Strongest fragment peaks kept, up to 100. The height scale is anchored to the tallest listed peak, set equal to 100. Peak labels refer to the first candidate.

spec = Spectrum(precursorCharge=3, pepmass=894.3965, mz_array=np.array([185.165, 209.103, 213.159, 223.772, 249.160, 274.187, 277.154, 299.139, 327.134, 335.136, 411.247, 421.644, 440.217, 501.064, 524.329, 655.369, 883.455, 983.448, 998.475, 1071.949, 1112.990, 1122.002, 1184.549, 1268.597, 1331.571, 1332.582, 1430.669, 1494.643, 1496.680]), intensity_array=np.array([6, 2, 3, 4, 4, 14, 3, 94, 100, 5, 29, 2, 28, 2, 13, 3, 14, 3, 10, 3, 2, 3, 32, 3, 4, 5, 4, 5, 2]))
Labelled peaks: 185.165: int. LV-28, 213.159: int. LV, 249.160: int. YL-28, 274.187: y2, 277.154: int. YL, 299.139: a2, 327.134: b2, 335.136: int. NGY, 411.247: y3, 440.217: b3, 524.329: y4, 655.369: y5, 883.455: y7, 998.475: y8, 1071.949: y18^2, 1184.549: y10, 1331.571: y11, 1332.582: b11-18, 1494.643: y12
Top hit: YYLVNGYADQYM[+15.9949]GEDNNMLHVR
Est. probability: 0.99
Modifications: oxidation on M12
Elemental formula: C117H169N31O38S2
Monoisotopic mass: 2680.1686 Da
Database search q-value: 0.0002
From protein: Copper-containing nitrite reductase (aniA, A0A060HSA2)
Residues: 212-233
Species: Nitrososphaera viennensis
Precursor neutral mass: 2680.168 Da
Order taken from the database: N5-Q10, G13-E14, V21-R22

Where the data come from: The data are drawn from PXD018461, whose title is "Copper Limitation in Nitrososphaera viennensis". The sample was prepared from Nitrososphaera viennensis EN76. Sample details: strain: EN76; material: cells; treatment: copper limitation (TETA chelator); time: 13 days; extract: TRIzol protein extract. Proteolytic enzyme: trypsin. Tandem mass spectra were obtained on Q Exactive Plus. Multiply charged fragments may be listed at their singly charged m/z, since the data were charge-deconvoluted.